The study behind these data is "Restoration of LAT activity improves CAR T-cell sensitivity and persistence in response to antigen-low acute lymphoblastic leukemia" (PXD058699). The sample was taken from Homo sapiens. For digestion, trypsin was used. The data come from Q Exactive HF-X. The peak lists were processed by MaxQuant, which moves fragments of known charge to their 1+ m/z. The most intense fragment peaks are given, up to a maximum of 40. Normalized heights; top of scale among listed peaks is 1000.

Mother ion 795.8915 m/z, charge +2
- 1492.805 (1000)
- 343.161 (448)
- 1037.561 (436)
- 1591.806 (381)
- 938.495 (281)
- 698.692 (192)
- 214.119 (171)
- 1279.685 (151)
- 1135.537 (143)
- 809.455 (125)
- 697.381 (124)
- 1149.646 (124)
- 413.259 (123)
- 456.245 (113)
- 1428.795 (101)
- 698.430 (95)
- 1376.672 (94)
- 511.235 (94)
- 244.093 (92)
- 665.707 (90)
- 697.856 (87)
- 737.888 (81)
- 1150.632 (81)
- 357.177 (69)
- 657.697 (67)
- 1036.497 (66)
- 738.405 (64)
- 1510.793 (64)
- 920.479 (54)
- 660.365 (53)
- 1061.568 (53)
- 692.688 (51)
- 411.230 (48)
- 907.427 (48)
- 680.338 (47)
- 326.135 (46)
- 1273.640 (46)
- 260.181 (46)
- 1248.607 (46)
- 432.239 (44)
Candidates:
* VNEIVETNR[Label:13C(6)]PDS[Phospho]K[Label:2H(4)] 99%
Modifications: a heavy SILAC label on R9, phosphorylation on S12 and a SILAC label on K13
Molecular formula: C56[13C]6H102[2H]4N19O27P
Error: -0.7 ppm
Intensity explained: 42%
Protein match: 26S proteasome non-ATPase regulatory subunit 6 (PSMD6, Q15008)
Location: 350-362
Neutral mass: 1589.768 Da
Order not fixed by the main ion series: V1-N2, V5-E6, T7-R9, P10-D11, S12-K13
Explained peaks: 214.119 b2, 244.093 internal NE, 260.181 internal R[Label:13C(6)]P, 326.135 b3-NH3, 343.161 b3, 357.177 internal NEI, 432.239 y4-H3PO4, 456.245 b4, 809.455 y7-H3PO4, 907.427 y7, 938.495 y8-H3PO4, 1037.561 y9-H3PO4, 1061.568 b9, 1135.537 y9, 1273.640 b11, 1279.685 y11-H3PO4